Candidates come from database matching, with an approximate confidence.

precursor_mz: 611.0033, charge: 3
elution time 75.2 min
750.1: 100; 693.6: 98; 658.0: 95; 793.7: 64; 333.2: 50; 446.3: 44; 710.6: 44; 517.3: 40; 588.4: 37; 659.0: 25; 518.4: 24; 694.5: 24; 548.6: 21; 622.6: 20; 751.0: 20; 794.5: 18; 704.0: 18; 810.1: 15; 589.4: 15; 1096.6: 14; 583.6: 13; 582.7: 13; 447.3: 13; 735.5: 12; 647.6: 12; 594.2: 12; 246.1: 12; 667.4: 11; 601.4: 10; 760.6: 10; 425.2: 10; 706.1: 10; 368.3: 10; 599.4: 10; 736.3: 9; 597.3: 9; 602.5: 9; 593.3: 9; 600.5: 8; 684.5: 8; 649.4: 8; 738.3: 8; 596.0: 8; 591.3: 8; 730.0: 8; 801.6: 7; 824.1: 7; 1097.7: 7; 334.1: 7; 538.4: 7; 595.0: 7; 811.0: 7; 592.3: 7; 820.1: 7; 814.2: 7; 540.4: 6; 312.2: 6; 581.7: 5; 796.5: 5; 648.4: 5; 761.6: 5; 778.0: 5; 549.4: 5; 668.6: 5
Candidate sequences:
* VLVILEEGNEFAALSAR | almost certain
Monoisotopic mass: 1829.9887 Da
Mass error: -0.4 ppm
Intensity explained: 66%
Cleavages seen: 12 of 16
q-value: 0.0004
Stretches of unproven order: V1-L2, G8-E10, A16-R17
Matched peaks:
- 246.1: y2
- 312.2: b3
- 333.2: y3
- 368.3: y7++
- 425.2: b4
- 446.3: y4
- 447.3: y4 M+1
- 517.3: y5
- 538.4: b5
- 582.7: y11++
- 588.4: y6
- 589.4: y6 M+1
- 622.6: b11++
- 647.6: y12++
- 658.0: b12++
- 667.4: b6
- 668.6: b6 M+1
- 684.5: b13-H2O++
- 693.6: b13++
- 704.0: y13++
- 735.5: y7
- 750.1: b14++
- 760.6: y14++
- 793.7: b15++
- 796.5: b7
- 810.1: y15++
- 820.1: b16-H2O++
- 1096.6: b10
- 1097.7: b10 M+1

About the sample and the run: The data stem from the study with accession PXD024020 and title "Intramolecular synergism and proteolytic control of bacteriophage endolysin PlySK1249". Species listed for the study: Streptococcus agalactiae FSL S3-026 and Streptococcus dysgalactiae subsp. equisimilis SK1249. Peptidoglycan digests were filtered (5 kDa) and C18-desalted; gel bands and FASP-digested fractions were trypsin-digested. Nano-LC C18 reversed phase, data-dependent HCD on Q Exactive Plus or Orbitrap Fusion. The proteins underwent trypsin digestion. Expect fragment mass errors of up to 0.5 m/z.